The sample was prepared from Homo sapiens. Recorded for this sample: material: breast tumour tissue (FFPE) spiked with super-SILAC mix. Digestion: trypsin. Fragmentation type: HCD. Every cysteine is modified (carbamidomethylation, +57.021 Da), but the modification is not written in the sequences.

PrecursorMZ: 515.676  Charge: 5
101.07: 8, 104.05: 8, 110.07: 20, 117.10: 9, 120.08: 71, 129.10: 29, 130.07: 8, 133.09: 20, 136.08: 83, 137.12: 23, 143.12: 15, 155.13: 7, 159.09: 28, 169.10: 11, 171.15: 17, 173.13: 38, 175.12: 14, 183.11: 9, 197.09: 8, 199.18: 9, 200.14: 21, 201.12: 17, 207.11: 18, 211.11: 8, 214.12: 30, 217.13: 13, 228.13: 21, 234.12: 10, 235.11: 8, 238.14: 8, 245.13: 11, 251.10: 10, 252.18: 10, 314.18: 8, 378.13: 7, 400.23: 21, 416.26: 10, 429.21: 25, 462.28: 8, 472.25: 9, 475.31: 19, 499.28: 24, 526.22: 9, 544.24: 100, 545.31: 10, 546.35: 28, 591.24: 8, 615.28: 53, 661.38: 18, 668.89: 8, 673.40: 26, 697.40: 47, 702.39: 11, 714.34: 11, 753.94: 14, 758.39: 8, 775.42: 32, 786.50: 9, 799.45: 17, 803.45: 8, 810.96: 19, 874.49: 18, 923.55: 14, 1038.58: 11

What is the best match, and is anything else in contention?
VNFDDYTVNLGGLKDHIKEIQR, 99%

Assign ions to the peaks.
175.12: y1 +R | 416.26: y3 +IQ | 545.31: y4 +E | 673.40: y5 +K | 923.55: y7 +HI | 462.28: y7(2+) | 1038.58: y8 +D | 668.89: y11(2+) +GLK | 697.40: y12(2+) +G | 753.94: y13(2+) +L | 810.96: y14(2+) +N | 214.12: b2 +VN | 591.24: b5 +FDD | 197.09: b2-NH3 | 228.13: internal LGG | 378.13: internal FDD | 101.07: imm Q | 110.07: imm H | 120.08: imm F | 136.08: imm Y

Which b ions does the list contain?
b2 and b5.

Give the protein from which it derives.
Glutamine--fructose-6-phosphate aminotransferase [isomerizing] 1 (GFPT1, Q06210), residues 362 to 383.

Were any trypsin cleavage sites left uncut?
The chain stayed uncut after K14 and K18, which makes 2.

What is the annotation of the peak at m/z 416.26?
Peak m/z 416.26 -> y3: the last 3 residues (IQR), charge 1+.